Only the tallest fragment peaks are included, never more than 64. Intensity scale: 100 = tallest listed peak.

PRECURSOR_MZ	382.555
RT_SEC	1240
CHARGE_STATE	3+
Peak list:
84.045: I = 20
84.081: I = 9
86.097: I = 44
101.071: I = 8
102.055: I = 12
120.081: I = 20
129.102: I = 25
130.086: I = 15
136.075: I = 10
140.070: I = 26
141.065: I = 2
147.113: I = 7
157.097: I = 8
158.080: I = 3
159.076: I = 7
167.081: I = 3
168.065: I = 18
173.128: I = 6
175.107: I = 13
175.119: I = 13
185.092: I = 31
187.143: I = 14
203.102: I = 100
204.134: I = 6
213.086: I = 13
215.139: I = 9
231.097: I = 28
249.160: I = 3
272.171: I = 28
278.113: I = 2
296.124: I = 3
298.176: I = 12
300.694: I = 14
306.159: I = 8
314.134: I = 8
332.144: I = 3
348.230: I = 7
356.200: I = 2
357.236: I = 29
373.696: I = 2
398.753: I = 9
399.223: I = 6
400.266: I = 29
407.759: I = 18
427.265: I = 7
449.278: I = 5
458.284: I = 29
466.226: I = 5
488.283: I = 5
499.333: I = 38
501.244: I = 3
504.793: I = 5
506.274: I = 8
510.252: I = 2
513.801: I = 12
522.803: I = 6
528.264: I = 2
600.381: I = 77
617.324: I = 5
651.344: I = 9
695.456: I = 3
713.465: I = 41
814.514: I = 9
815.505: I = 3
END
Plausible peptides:
1. TETTLTVKPR (prob. 0.99)
Elemental formula: C49H88N14O17
Theoretical neutral mass: 1144.6452 Da
Cleavages seen: 9 of 9
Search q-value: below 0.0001
Identified fragments:
y1: 175.12
y2: 272.17
y3: 400.27
y4: 499.33
y5: 600.38
y5 2+: 300.69
y6: 713.47
y6 2+: 357.24
y7: 814.51
y7 2+: 407.76
y8 2+: 458.28
y9 2+: 522.80
b2: 231.10
b3: 332.14
y6-H2O: 695.46
y6-H2O 2+: 348.23
y7-H2O 2+: 398.75
y8-H2O 2+: 449.28
y9-H2O 2+: 513.80
b2-H2O: 213.09
b3-H2O: 314.13
b5-H2O: 528.26
a2: 203.10
internal TL-CO: 187.14
internal TL: 215.14
imm. E-H2O: 84.05
imm. K-NH3: 84.08
imm. L/I: 86.10
imm. E: 102.06

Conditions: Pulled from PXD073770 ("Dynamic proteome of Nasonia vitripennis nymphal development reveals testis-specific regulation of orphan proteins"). The sample derives from Nasonia vitripennis. The sample was digested using trypsin. The mass spectrometer used for acquisition was Q Exactive HF.